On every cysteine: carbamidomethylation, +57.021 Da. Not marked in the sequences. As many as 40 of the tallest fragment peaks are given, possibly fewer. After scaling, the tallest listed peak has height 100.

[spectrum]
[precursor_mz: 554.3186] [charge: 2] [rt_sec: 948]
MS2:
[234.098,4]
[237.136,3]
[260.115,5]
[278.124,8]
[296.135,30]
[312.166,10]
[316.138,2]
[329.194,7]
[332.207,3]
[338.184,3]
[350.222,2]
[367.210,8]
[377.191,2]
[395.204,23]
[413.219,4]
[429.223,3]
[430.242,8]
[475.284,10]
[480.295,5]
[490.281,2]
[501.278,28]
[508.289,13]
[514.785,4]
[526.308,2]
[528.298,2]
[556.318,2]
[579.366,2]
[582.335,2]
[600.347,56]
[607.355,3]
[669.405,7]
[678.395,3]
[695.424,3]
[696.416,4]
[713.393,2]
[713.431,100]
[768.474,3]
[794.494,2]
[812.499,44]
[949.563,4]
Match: GTHVLVATPGR
How sure: 0.99
Precursor error: +2.7 ppm
Intensity explained: 89%
Backbone bonds with an ion: 7 of 10
Fragment ions:
  329.194 y(3)
  430.242 y(4)
  501.278 y(5)
  600.347 y(6)
  713.431 y(7)
  812.499 y(8)
  949.563 y(9)
  475.284 y(9)(2+)
  296.135 b(3)
  395.204 b(4)
  508.289 b(5)
  607.355 b(6)
  678.395 b(7)
  312.166 y(3)-NH3
  413.219 y(4)-NH3
  582.335 y(6)-H2O
  695.424 y(7)-H2O
  794.494 y(8)-H2O
  278.124 b(3)-H2O
  377.191 b(4)-H2O
  490.281 b(5)-H2O
  367.210 a(4)
  480.295 a(5)
  579.366 a(6)
  237.136 int HV
  338.184 int THV

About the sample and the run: The sample was sourced from Adineta vaga. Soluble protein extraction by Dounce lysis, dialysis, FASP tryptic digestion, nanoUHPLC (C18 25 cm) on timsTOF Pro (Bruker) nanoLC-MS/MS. Digestion enzyme: trypsin. Data acquired on timsTOF Pro.